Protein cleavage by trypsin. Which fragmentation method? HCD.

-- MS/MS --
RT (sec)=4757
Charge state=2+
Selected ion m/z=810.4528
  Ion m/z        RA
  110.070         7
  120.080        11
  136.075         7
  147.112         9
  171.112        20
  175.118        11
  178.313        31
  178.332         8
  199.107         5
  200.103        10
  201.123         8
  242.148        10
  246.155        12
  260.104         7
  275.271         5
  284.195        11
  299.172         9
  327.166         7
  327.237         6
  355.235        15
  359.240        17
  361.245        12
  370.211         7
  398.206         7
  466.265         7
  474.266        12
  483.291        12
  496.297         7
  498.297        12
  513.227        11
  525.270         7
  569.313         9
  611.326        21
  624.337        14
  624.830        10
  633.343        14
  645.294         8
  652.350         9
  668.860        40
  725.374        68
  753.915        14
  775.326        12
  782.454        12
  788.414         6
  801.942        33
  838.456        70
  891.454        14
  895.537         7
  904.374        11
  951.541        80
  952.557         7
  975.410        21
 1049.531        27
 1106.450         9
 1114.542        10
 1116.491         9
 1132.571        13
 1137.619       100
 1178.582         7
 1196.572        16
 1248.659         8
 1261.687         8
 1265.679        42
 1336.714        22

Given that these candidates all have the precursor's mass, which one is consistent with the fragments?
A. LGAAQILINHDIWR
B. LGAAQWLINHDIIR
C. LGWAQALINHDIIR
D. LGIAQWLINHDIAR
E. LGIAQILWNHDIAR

(D)

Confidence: confident, 99%
Annotated peaks:
y1: 175.118
y2: 246.155
y3: 359.240
y4: 474.266
y5: 611.326
y6: 725.374
y7: 838.456
y8: 951.541
y9: 1137.619
y9++: 569.313
y10: 1265.679
y10++: 633.343
y11: 1336.714
y11++: 668.860
y13++: 753.915
b2: 171.112
b3: 284.195
b4: 355.235
b5: 483.291
b7: 782.454
b8: 895.537
b11: 1261.687
y10-NH3: 1248.659
y10-H2O++: 624.337
y10-NH3++: 624.830
b5-NH3: 466.265
b6-NH3: 652.350
a4: 327.237
prec-NH3++: 801.942
AQ internal: 200.103
GIA internal: 242.148
GIAQ internal: 370.211
imm(H): 110.070